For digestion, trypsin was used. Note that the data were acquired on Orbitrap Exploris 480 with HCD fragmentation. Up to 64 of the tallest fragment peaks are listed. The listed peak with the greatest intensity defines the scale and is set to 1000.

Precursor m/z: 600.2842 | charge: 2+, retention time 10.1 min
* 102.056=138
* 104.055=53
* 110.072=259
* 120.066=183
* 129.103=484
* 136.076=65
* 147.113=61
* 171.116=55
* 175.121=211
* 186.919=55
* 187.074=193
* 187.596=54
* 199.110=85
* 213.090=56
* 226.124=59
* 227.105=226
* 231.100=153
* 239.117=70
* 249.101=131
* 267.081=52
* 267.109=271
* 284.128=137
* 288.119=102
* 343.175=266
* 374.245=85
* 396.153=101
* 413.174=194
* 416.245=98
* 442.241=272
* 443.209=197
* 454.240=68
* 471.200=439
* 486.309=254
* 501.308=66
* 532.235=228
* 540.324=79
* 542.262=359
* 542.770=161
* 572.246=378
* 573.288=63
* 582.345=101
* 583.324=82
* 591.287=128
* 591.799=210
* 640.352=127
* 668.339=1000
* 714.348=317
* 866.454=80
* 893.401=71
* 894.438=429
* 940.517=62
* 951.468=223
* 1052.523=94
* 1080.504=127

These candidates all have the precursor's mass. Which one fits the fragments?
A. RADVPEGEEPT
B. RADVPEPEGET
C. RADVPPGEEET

Answer: B
Compare the matched b and y ions: 6 for A, 8 for B and 5 for C.

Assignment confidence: firm
What each peak is: y1 at 120.066 | y5 at 532.235 | b3 at 343.175 | b4 at 442.241 | b6 at 668.339 | b8 at 894.438 | b9 at 951.468 | b10 at 1080.504 | y1-H2O at 102.056 | y2-H2O at 231.100 | y3-H2O at 288.119 | int PEG at 284.128